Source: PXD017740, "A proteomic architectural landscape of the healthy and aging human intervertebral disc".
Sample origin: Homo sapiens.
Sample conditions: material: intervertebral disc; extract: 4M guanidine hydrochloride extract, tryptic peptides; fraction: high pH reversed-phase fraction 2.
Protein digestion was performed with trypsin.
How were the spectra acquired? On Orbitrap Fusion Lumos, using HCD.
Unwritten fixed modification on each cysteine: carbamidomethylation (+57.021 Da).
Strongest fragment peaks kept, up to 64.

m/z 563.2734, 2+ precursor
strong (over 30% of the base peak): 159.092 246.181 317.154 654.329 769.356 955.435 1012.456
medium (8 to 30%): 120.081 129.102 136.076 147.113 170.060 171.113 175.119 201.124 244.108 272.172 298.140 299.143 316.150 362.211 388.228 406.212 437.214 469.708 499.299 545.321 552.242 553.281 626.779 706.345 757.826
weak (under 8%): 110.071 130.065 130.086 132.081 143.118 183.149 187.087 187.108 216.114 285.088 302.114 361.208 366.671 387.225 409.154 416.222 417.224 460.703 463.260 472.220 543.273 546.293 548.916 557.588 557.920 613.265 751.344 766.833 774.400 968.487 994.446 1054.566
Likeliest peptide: IGWDTFCVK
Match probability: 99%
Competing matches: nothing close
Precursor error: -0.2 ppm; Cleavages seen: 8 of 8; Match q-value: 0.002; Protein match: Collagen alpha-1(XII) chain (COL12A1, Q99715); Residues: 2215-2223; Precursor neutral mass: 1124.532 Da; Cleavage: one end was not made by the enzyme; Residues whose order the peaks leave open: none
Annotated peaks: 120.081 [immonium F], 129.102 [y1-H2O], 130.086 [y1-NH3], 143.118 [a2], 147.113 [y1], 159.092 [immonium W], 171.113 [b2], 216.114 [internal GW-CO], 244.108 [internal GW], 246.181 [y2], 302.114 [internal WD], 406.212 [y3], 409.154 [internal TFC], 469.708 [y7-NH3 2+], 472.220 [b4], 553.281 [y4], 654.329 [y5], 751.344 [y6-H2O], 769.356 [y6], 955.435 [y7], 994.446 [y8-H2O], 1012.456 [y8]